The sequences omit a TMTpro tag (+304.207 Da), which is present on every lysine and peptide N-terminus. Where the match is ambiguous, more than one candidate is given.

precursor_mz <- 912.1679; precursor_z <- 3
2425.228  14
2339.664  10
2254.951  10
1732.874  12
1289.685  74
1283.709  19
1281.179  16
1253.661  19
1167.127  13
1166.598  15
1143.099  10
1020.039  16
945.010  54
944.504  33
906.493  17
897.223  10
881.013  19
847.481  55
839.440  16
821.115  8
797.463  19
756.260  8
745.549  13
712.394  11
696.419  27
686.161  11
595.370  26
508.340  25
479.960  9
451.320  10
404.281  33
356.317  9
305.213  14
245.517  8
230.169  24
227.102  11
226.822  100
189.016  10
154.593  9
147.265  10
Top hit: VSGLADFRDSVPEFLTTSGK
Estimated confidence: probable, 90%
Also possible: none close
Chemical formula: C110[13C]14H198N26[15N]4O38; Calculated monoisotopic mass: 2733.4834 Da; Bonds covered: 9 of 19; Species: Bdellovibrio bacteriovorus; Order not fixed by the main ion series: S2-D6, F7-V11, P12-E13, F14-L15
Annotation: [(847.481, "b6"), (945.010, "y14^2+i"), (944.504, "y14^2"), (404.281, "b1"), (696.419, "y4"), (595.370, "y3"), (508.340, "y2"), (797.463, "y5"), (1283.709, "y9"), (906.493, "parent-NH3^3"), (839.440, "b13^2"), (1020.039, "b16^2"), (305.213, "tag ion"), (451.320, "y1")]

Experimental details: In terms of species, the sample is from Bdellovibrio bacteriovorus HD100. Sample conditions: strain: HD100 and K-12 MG1655; material: cell pellet; genotype: wild type; medium: Ca/HEPES buffer. The digesting enzyme was trypsin. The peptides were measured on Orbitrap Fusion Lumos.